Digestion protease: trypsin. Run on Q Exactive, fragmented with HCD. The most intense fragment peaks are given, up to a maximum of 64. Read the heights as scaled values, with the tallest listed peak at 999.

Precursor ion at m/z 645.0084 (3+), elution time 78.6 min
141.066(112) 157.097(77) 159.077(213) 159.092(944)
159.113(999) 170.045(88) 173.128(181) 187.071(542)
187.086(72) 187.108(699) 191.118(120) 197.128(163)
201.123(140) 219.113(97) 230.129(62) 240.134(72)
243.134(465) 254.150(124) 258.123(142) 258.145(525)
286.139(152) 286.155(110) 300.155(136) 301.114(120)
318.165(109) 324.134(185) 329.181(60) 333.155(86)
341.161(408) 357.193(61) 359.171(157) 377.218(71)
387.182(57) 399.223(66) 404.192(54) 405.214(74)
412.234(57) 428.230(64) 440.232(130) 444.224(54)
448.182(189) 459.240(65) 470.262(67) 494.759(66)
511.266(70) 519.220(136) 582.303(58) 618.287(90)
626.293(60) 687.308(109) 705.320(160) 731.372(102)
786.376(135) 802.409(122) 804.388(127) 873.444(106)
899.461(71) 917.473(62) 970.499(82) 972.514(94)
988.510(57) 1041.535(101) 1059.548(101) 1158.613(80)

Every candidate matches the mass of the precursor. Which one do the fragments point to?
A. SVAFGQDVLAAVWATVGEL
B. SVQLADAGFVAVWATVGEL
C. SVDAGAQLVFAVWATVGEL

A fits best. Looking at matched b and y ions, we get 10 for A, 5 for B and 5 for C.

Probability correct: 99%
Peak labels: 159.113 a2, 159.092 W immonium, 187.108 b2, 187.071 internal GE, 258.145 b3, 243.134 y2-H2O, 341.161 internal WAT-H2O, 159.077 internal GE-CO, 448.182 internal FGQD, 173.128 internal TV-CO, 705.320 b7, 359.171 internal WAT, 286.139 internal VGE, 258.123 internal WA, 201.123 internal TV, 300.155 y3-H2O, 786.376 b8-H2O, 804.388 b8, 191.118 internal AF-CO, 301.114 internal GQD, 286.155 internal VW, 687.308 b7-H2O, 318.165 y3, 1059.548 b11, 1041.535 b11-H2O, 219.113 internal AF, 333.155 internal FGQ, 970.499 b10-H2O, 1158.613 b12, 157.097 internal VG, 405.214 b4, 240.134 b3-H2O, 377.218 a4, 899.461 b9-H2O, 399.223 y4-H2O, 428.230 internal AAVW, 917.473 b9, 230.129 internal WA-CO, 357.193 internal AVW, 329.181 internal ATVG, 988.510 b10, 444.224 b5-H2O, 404.192 internal AFGQ